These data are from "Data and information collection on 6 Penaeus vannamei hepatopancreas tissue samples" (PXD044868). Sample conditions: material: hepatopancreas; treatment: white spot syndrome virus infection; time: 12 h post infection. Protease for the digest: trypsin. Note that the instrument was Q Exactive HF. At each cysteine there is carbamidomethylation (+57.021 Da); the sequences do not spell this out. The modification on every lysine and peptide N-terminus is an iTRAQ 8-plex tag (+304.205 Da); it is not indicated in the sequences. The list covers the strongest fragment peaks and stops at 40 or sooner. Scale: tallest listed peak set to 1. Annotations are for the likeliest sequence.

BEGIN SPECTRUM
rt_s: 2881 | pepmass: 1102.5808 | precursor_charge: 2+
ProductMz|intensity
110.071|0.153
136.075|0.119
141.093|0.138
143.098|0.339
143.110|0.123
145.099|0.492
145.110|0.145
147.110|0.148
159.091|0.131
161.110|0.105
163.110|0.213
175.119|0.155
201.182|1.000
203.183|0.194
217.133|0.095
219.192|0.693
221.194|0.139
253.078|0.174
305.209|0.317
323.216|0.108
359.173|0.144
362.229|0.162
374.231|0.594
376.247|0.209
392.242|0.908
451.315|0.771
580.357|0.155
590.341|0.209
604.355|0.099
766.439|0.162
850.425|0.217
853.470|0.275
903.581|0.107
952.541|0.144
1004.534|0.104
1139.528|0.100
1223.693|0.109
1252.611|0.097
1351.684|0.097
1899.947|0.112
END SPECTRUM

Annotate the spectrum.
- 451.32: y1
- 580.36: y2
- 766.44: y3
- 853.47: y4
- 952.54: y5
- 1223.69: y8
- 392.24: b1
- 590.34: b3
- 850.43: b5
- 1139.53: b8
- 1252.61: b9
- 1351.68: b10
- 159.09: W immonium
- 305.21: whole tag

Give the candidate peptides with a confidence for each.
SPTMEMGTIVSWEK
Probability: 0.99

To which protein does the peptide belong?
Acetyltransferase component of pyruvate dehydrogenase complex (C7M84_014357, A0A423STM9), residues 84 to 97.

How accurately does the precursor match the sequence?
The error is -0.4 ppm, given a calculated m/z of 1102.5812.

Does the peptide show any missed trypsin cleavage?
Missed sites: 0.